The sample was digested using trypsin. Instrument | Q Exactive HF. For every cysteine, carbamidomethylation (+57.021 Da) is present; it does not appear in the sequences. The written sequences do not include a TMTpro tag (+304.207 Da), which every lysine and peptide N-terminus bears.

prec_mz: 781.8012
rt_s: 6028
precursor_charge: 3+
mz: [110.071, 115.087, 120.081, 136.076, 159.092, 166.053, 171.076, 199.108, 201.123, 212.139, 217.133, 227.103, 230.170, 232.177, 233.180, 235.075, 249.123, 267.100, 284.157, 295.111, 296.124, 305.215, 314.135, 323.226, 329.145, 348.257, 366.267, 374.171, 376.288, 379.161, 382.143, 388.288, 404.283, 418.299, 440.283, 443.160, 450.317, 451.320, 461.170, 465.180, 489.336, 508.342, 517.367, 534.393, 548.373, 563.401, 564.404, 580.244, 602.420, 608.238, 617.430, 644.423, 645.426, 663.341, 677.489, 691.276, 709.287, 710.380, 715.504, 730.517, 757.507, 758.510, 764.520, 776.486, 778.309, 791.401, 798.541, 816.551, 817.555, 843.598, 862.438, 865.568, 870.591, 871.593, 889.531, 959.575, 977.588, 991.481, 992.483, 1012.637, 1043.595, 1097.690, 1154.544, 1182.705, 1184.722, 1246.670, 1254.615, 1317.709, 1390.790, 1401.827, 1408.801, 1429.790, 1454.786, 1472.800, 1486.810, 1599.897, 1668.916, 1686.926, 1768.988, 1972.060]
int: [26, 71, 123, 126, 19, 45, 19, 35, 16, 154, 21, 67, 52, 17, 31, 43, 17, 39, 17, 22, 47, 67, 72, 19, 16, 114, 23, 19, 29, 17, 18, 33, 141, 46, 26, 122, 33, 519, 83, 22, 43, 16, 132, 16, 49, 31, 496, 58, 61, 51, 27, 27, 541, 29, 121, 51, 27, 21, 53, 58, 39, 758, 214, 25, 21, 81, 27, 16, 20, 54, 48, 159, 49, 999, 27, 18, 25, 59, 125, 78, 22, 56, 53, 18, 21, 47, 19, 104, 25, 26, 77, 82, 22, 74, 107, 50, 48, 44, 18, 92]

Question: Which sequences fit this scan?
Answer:
1. VLQIIPESM[Oxidation]FTSLLK (prob. 0.99)

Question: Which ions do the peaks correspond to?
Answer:
m/z 871.593: b5
m/z 758.510: b4
m/z 645.426: b3
m/z 451.320: y1
m/z 564.404: y2
m/z 764.520: y4
m/z 865.568: y5
m/z 404.283: b1
m/z 517.367: b2
m/z 120.081: immonium F
m/z 677.489: y3
m/z 461.170: internal PESM[Oxidation]
m/z 1012.637: y6
m/z 1408.801: y10-CH4SO
m/z 1472.800: y10
m/z 314.135: internal PES
m/z 305.215: tag ion
m/z 227.103: internal PE
m/z 730.517: a4
m/z 1097.690: b7
m/z 843.598: a5
m/z 608.238: internal PESM[Oxidation]F
m/z 296.124: internal PES-H2O
m/z 235.075: internal SM[Oxidation]
m/z 199.108: internal PE-CO
m/z 376.288: a1
m/z 709.287: internal PESM[Oxidation]FT
m/z 617.430: a3
m/z 1454.786: y10-H2O
m/z 295.111: internal M[Oxidation]F
m/z 1184.722: b8
m/z 382.143: internal SM[Oxidation]F
m/z 1182.705: y8-CH4SO
m/z 249.123: internal FT
m/z 201.123: internal SL

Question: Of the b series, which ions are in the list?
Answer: b1, b2, b3, b4, b5, b7 and b8.

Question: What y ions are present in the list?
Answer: y1, y2, y3, y4, y5, y6 and y10.

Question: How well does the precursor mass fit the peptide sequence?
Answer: Since the calculated m/z is 781.8000, the error works out to +1.6 ppm.